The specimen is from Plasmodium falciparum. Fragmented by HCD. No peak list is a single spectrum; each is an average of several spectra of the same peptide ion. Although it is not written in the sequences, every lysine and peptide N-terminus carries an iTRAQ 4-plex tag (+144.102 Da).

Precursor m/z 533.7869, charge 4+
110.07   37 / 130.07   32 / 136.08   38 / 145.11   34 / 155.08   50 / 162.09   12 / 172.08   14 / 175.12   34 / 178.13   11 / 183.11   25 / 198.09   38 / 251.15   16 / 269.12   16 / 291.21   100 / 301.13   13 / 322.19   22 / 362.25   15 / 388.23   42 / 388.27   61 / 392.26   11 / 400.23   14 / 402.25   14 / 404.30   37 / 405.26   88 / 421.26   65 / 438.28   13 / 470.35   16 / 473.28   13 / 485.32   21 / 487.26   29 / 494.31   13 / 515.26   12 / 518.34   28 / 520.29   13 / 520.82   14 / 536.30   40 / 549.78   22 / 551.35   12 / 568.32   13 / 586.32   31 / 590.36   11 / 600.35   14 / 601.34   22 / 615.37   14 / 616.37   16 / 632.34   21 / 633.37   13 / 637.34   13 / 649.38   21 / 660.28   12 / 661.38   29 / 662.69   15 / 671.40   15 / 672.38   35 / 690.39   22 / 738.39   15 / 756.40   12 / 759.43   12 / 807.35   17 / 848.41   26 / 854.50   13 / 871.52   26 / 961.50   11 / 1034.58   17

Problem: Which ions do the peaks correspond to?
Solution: {"imm. H": 110.07, "imm. Y": 136.08, "cleaved tag": 145.11, "y1": 175.12, "y2": 322.19, "b3-H2O": 400.23, "y3": 421.26, "b4-H2O": 515.26, "b9++": 549.78, "y9++": 586.32, "b5": 632.34, "y5": 671.40, "b7": 848.41, "y7": 871.52, "b8": 961.50, "y8": 1034.58}

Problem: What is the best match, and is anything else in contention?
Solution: SVSDVTDLHYLSHLVFR
P(correct): 99%

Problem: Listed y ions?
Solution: y1, y2, y3, y5, y7, y8 and y9.

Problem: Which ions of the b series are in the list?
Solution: b5, b7, b8 and b9.